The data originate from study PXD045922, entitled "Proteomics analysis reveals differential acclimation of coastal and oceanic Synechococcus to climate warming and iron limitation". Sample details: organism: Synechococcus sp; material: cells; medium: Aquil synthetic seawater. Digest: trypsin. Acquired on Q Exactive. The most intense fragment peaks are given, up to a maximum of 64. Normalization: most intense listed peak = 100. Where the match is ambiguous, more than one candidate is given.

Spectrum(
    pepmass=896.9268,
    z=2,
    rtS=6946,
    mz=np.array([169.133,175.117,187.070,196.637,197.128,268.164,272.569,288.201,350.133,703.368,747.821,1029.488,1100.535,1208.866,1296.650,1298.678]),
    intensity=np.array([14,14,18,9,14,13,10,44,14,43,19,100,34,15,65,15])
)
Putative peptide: EGYFPVAPNDTAQDIR
P(correct): 99%
Mods: none; Molecular formula: C79H117N21O27; Monoisotopic mass: 1791.8428 Da; Precursor error: -2.1 ppm; Observed mass: 1791.839 Da
What each peak is: {"y1": 175.117, "y2": 288.201, "y6": 703.368, "y9": 1029.488, "y10": 1100.535, "y12": 1296.650, "b2": 187.070, "b3": 350.133, "int(PV-CO)": 169.133, "int(PV)": 197.128, "int(PVA)": 268.164}